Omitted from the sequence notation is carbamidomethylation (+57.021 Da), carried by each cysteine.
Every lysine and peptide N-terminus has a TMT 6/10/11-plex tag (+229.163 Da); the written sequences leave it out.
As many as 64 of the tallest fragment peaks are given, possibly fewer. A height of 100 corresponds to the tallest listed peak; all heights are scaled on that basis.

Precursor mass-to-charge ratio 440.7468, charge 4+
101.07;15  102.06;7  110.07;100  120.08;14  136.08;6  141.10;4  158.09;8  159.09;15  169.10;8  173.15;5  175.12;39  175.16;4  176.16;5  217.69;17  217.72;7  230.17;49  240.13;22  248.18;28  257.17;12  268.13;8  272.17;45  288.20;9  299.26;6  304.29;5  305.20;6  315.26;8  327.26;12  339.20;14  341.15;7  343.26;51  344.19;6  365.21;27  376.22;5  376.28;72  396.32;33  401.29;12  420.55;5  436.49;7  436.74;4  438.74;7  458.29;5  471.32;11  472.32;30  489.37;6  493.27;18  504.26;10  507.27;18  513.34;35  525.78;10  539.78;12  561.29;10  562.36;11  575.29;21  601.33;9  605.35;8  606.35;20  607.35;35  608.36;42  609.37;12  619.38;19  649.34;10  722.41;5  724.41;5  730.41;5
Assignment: DRLDFHQGWK
Chance of being right: 99%
Modifications: only the fixed ones
Elemental formula: C75[13C]8H124N20[15N]2O20
Calculated mass: 1758.9571 Da
Cleavages seen: 6 of 9
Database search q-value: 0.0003
Protein's organism: Rattus norvegicus
Precursor neutral mass: 1758.958 Da
Order not shown by the fragments: D1-D4
Matched peaks:
101.07;15(imm Q)  102.06;7(?)  110.07;100(imm H)  120.08;14(imm F)  136.08;6(?)  141.10;4(?)  158.09;8(?)  159.09;15(imm W)  169.10;8(?)  173.15;5(?)  175.12;39(?)  175.16;4(?)  176.16;5(?)  217.69;17(?)  217.72;7(?)  230.17;49(intact tag)  240.13;22(?)  248.18;28(?)  257.17;12(?)  268.13;8(?)  272.17;45(?)  288.20;9(?)  299.26;6(?)  304.29;5(?)  305.20;6(?)  315.26;8(?)  327.26;12(?)  339.20;14(?)  341.15;7(?)  343.26;51(?)  344.19;6(?)  365.21;27(b4++)  376.22;5(?)  376.28;72(y1)  396.32;33(?)  401.29;12(?)  420.55;5(?)  436.49;7(prec-NH3++++)  436.74;4(prec-NH3++++ 13C)  438.74;7(b5++)  458.29;5(?)  471.32;11(?)  472.32;30(?)  489.37;6(?)  493.27;18(?)  504.26;10(?)  507.27;18(b6++)  513.34;35(?)  525.78;10(?)  539.78;12(?)  561.29;10(?)  562.36;11(y2)  575.29;21(?)  601.33;9(?)  605.35;8(?)  606.35;20(?)  607.35;35(?)  608.36;42(?)  609.37;12(?)  619.38;19(y3)  649.34;10(?)  722.41;5(?)  724.41;5(?)  730.41;5(y4-NH3)

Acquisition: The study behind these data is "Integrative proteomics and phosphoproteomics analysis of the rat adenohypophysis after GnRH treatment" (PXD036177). This one is from Rattus norvegicus. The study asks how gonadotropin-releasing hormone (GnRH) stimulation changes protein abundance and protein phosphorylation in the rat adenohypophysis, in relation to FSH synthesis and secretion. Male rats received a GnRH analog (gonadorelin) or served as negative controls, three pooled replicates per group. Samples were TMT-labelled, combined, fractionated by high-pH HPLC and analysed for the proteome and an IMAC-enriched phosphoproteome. Protease: trypsin. Instrument: Q Exactive HF (fragmentation by HCD).